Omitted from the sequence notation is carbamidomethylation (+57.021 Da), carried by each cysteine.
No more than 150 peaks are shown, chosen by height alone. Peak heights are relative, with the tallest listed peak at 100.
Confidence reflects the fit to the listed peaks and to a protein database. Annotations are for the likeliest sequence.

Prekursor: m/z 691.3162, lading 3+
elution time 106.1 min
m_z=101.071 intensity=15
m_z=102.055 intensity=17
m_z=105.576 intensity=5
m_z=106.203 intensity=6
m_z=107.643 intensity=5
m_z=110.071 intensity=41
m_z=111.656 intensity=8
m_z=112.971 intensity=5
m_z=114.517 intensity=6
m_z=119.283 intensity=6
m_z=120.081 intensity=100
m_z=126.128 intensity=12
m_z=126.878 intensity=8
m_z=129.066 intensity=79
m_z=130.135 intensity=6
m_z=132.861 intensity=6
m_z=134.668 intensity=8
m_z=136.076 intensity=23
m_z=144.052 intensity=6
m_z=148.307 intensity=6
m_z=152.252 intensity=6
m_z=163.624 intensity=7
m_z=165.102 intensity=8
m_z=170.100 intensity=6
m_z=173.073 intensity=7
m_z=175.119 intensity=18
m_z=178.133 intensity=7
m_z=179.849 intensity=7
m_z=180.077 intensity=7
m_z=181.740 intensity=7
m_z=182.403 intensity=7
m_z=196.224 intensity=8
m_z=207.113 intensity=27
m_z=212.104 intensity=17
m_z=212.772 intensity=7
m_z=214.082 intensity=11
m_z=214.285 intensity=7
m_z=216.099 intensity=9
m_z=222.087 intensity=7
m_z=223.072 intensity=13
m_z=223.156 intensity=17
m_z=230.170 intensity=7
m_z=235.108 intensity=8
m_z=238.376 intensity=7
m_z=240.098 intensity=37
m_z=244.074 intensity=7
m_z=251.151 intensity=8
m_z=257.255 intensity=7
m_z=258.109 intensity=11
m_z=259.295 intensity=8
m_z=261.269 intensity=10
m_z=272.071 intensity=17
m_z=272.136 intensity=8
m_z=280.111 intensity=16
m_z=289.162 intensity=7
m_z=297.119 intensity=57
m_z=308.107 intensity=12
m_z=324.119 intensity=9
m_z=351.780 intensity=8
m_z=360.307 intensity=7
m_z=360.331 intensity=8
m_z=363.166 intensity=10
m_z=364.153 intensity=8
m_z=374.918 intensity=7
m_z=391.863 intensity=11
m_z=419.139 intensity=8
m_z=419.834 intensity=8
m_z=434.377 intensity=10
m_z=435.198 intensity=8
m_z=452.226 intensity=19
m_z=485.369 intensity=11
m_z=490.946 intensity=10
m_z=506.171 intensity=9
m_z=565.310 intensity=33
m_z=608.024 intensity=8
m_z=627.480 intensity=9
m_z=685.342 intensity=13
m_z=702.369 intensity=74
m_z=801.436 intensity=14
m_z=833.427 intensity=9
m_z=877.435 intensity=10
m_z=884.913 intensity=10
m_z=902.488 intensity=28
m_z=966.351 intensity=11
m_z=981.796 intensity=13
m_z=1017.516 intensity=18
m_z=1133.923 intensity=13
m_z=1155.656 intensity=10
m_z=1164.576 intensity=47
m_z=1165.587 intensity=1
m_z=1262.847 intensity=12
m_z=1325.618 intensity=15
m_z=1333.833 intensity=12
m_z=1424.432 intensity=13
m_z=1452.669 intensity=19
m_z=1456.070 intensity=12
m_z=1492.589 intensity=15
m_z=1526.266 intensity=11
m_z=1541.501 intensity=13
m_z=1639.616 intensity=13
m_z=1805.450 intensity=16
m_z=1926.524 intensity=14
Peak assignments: 175.119 [y1+], 289.162 [y2+], 452.226 [y3+], 565.310 [y4+], 702.369 [y5+], 801.436 [y6+], 902.488 [y7+], 1017.516 [y8+], 1164.576 [y9+], 1452.669 [y11+], 258.109 [b2+], 272.136 [y2-NH3+], 435.198 [y3-NH3+], 685.342 [y5-NH3+], 240.098 [b2-H2O+], 297.119 [b3-H2O+], 102.055 [a1+], 129.066 [GA internal], 207.113 [SF-CO internal], 216.099 [GAS internal], 223.156 [HI-CO internal], 235.108 [SF internal], 251.151 [HI internal], 280.111 [CF-CO internal], 308.107 [CF internal], 363.166 [SFQ internal], 364.153 [FDT internal], 101.071 [imm(Q)], 110.071 [imm(H)], 120.081 [imm(F)], 136.076 [imm(Y)], 1165.587 [y9+ 13C]
Candidates:
#1 EQGASFQCFDTVHIYNR (prob. 0.99)
Modifications: only the fixed ones; Molecular formula: C90H130N26O29S; Calculated mass: 2070.9218 Da; Bond coverage: 11 of 16; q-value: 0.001; Protein: Uncharacterized protein (MGAL_10B000413, A0A8B6DWJ0); Position in protein: 55-71; Taxon: Mytilus galloprovincialis; Residues the ladder does not order: E1-Q2, G3-F6, Q7-C8

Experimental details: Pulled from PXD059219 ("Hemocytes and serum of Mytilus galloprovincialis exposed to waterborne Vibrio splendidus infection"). Sample species: Mytilus galloprovincialis. Conditions of this sample: run type: fraction series; material: hemocytes; tmt mix: 5 control and 5 Vibrio splendidus infected pools; fraction: high pH fraction 2. The digestion used trypsin. MS used: LTQ Orbitrap Elite.